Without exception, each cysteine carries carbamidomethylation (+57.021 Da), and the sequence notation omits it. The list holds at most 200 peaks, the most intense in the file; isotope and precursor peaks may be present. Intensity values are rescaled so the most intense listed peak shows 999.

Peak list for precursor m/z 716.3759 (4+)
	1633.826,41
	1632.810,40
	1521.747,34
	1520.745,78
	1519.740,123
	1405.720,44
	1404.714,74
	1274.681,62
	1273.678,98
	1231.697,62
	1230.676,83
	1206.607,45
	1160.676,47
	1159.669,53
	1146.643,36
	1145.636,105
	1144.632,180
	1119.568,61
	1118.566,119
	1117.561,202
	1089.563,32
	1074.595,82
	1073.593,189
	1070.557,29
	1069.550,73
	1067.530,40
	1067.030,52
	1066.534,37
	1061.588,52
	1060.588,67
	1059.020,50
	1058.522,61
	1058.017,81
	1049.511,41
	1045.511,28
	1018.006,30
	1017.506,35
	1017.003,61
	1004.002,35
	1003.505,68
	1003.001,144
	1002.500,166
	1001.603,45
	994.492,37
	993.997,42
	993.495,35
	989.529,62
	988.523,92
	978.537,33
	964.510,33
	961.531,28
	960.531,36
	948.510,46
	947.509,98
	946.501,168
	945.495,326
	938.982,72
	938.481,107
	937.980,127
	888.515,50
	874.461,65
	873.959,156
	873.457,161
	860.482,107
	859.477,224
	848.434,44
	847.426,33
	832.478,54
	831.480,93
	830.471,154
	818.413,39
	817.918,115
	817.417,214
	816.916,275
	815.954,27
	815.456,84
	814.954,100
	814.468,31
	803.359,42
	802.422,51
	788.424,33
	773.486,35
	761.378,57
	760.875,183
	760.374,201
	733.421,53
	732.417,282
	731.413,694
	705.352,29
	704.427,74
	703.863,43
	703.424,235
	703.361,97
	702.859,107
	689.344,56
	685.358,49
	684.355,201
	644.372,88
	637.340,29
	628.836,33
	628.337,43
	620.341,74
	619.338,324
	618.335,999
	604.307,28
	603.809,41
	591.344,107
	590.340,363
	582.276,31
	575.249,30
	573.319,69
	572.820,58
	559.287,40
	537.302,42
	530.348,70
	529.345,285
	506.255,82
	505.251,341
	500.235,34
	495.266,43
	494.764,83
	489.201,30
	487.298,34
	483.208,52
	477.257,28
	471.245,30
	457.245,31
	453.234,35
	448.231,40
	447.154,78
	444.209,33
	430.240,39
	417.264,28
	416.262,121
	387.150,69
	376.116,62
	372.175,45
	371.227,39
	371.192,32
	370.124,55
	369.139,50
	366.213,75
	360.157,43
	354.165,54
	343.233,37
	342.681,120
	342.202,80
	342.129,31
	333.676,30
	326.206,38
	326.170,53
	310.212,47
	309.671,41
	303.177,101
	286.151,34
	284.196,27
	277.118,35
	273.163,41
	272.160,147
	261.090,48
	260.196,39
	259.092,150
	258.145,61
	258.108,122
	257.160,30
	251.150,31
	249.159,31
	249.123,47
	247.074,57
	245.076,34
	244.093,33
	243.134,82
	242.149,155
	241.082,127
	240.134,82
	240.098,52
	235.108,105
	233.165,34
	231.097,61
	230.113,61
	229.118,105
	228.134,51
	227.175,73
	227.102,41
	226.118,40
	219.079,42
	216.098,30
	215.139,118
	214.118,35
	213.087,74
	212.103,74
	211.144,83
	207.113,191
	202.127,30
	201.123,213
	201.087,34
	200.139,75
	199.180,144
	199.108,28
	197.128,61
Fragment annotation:
mz,ion
303.177,y2 +QR
416.262,y3 +I
529.345,y4 +I
644.372,y5 +D
830.471,y7 +VS
945.495,y8 +D
1073.593,y9 +K
537.302,y9++
1144.632,y10 +A
572.820,y10++
1273.678,y11 +E
637.340,y11++
1404.714,y12 +M
702.859,y12++
1519.740,y13 +D
760.374,y13++
816.916,y14++ +I
873.457,y15++ +I
937.980,y16++ +E
1002.500,y17++ +E
448.231,b4
505.251,b5 +G
618.335,b6 +L
309.671,b6++
731.413,b7 +L
366.213,b7++
859.477,b8 +Q
430.240,b8++
988.523,b9 +E
494.764,b9++
1117.561,b10 +E
559.287,b10++
1017.003,b18++
1066.534,b19++ +V
286.151,y2-NH3
628.337,y11-H2O++
993.495,y17-H2O++
1058.017,b19-NH3++
477.257,a5
590.340,a6
703.424,a7
831.480,a8
960.531,a9
1089.563,a10
199.180,int. LL-CO
200.139,int. AK
201.087,int. EA
201.123,int. ID-CO
207.113,int. YA-CO
215.139,int. EI-CO
219.079,int. DM-CO
227.175,int. LL
229.118,int. ID
230.113,int. QE-CO
231.097,int. EE-CO
235.108,int. YA
240.098,int. QE-H2O
241.082,int. EE-H2O
242.149,int. LQ
243.134,int. EI
247.074,int. DM
258.108,int. QE
259.092,int. EE
261.090,int. ME
284.196,int. GLL
342.202,int. IID
354.165,int. EEI-H2O
360.157,int. IDM
369.139,int. QEE-H2O
371.192,int. LQE
372.175,int. EEI
376.116,int. DME
387.150,int. QEE
444.209,int. EAKD
447.154,int. DMEA
471.245,int. EIID
489.201,int. IDME
500.235,int. LQEE
202.127,int. ID-CO iso1
417.264,y3 iso1
495.266,b9++ iso1
506.255,b5 iso1
530.348,y4 iso1
573.319,y10++ iso1
591.344,a6 iso1
619.338,b6 iso1
620.341,b6 iso2
628.836,y11-H2O++ iso1
703.361,y12++ iso1
703.863,y12++ iso2
704.427,a7 iso1
732.417,b7 iso1
733.421,b7 iso2
760.875,y13++ iso1
761.378,y13++ iso2
817.417,y14++ iso1
817.918,y14++ iso2
818.413,y14++ iso3
832.478,a8 iso1
860.482,b8 iso1
873.959,y15++ iso1
874.461,y15++ iso2
938.481,y16++ iso1
938.982,y16++ iso2
946.501,y8 iso1
947.509,y8 iso2
948.510,y8 iso3
961.531,a9 iso1
989.529,b9 iso1
993.997,y17-H2O++ iso1
994.492,y17-H2O++ iso2
1003.001,y17++ iso1
1003.505,y17++ iso2
1004.002,y17++ iso3
1017.506,b18++ iso1
1018.006,b18++ iso2
1058.522,b19-NH3++ iso1
1059.020,b19-NH3++ iso2
1067.030,b19++ iso1
1067.530,b19++ iso2
1074.595,y9 iso1
1118.566,b10 iso1
1119.568,b10 iso2
1145.636,y10 iso1
1146.643,y10 iso2
1274.681,y11 iso1
1405.720,y12 iso1
1520.745,y13 iso1
1521.747,y13 iso2
What it could be: {"RGYAGLLQEEIIDMEAKDVSDIIQR": "99%"}
Monoisotopic mass: 2861.4593 Da
Precursor mass error: +5.3 ppm
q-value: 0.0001
Taxon: Roseburia intestinalis

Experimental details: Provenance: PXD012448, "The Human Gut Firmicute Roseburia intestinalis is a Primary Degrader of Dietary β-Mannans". The origin of the sample is Roseburia intestinalis L1-82. Experimental condition: strain: L1-82; genome: PRJNA30005; medium: YCFA with 0.5% glucose; time: mid-exponential phase. The proteins were cleaved with trypsin. Instrument: Q Exactive; fragmentation: HCD.